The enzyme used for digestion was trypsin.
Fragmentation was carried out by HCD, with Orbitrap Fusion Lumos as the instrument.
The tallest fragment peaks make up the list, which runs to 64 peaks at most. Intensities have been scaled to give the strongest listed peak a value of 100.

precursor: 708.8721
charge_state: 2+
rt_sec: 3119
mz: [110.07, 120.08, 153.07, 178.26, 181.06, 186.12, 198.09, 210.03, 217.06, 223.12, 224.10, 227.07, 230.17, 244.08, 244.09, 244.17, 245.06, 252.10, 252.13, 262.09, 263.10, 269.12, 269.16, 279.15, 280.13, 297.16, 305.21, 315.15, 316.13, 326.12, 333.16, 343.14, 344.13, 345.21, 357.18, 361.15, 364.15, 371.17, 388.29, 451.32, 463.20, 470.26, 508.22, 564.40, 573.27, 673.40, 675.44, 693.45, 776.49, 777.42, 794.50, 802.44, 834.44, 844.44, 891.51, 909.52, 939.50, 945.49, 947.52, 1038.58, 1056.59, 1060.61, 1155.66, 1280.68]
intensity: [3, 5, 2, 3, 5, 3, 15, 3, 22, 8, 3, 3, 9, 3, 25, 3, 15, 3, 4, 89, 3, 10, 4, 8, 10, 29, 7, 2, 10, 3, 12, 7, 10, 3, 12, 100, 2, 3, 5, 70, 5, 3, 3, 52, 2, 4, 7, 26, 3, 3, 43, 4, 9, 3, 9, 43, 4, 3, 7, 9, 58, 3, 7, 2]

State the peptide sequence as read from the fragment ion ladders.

Converting the precursor at m/z 708.8721 (2+) to neutral mass gives 1415.730 Da.

Start at 19.018 (water plus a proton) and follow the y series from the C-terminus:
y1 451.32: +432.30 = K(+304.21)
y2 564.40: +113.08 = L/I
y3 693.45: +129.05 = E
y4 794.50: +101.05 = T
y5 909.52: +115.02 = D
y6 1056.59: +147.07 = F
y7 1155.66: +99.07 = V
From the end of the y ladder to the whole peptide (MH+): 261.08 = a mass that would fit C(+57.02) + T, or M(+15.99) + N

b ions in order from the N-terminus, measured from a proton (1.007):
b2 262.09: +261.08 = a mass that would fit C(+57.02) + T, or M(+15.99) + N
b3 361.15: +99.06 = V
b4 508.22: +147.07 = F

Result: <gap 261.08>VFDTELK[TMTpro], incomplete where a mass is shown. L = Leu or Ile.

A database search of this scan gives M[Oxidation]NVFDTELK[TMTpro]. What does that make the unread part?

261.08 Da is M[Oxidation]N, whose residues add up to 261.078.
The peptide's calculated mass is 1415.729 Da.

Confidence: 99%
Peak labels: imm(F) (120.08), b(2)-CH4SO (198.09), b(2)-H2O (244.08), b(2)-NH3 (245.06), b(2) (262.09), int FD (263.10), b(3)-CH4SO (297.16), cleaved tag (305.21), a(3) (333.16), b(3)-H2O (343.14), b(3)-NH3 (344.13), b(3) (361.15), int FDT (364.15), y(1) (451.32), b(4) (508.22), y(2) (564.40), y(3)-H2O (675.44), y(3) (693.45), y(4)-H2O (776.49), y(4) (794.50), y(5)-H2O (891.51), y(5) (909.52), y(6)-H2O (1038.58), y(6) (1056.59), y(7) (1155.66)